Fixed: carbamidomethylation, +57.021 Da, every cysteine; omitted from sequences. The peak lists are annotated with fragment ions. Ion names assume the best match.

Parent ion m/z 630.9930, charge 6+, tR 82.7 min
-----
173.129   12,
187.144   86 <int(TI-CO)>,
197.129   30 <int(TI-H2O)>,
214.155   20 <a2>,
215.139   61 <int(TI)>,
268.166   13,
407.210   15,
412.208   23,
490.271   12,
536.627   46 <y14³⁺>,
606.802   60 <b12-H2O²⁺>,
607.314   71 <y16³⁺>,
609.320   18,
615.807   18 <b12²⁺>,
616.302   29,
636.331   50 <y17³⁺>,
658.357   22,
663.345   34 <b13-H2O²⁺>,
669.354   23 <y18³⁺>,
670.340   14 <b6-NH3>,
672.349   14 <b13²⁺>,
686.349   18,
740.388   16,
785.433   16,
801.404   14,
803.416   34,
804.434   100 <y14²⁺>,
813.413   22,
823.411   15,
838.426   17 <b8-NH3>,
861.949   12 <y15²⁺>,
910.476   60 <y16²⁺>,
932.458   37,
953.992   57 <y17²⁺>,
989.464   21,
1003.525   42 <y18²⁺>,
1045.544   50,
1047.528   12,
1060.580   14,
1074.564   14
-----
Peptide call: QLGMTRPAFGGNLM[Oxidation]ATIVSPDHRPQMATVRPGVMK
Chance of being right: 0.60
Not ruled out: none in contention
Measured neutral mass: 3779.914 Da

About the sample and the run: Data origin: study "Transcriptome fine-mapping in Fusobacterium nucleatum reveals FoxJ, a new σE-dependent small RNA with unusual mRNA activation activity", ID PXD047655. The sample was obtained from Fusobacterium nucleatum subsp. nucleatum ATCC 23726. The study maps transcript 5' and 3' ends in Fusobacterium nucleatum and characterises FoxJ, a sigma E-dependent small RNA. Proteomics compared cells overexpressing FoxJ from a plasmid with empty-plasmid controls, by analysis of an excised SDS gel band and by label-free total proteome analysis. The sample: strain: ATCC 23726; material: cells; genome: NZ_CP028109.1. Proteins were subjected to digestion with trypsin. MS2 spectra: HCD, acquired on Orbitrap Fusion.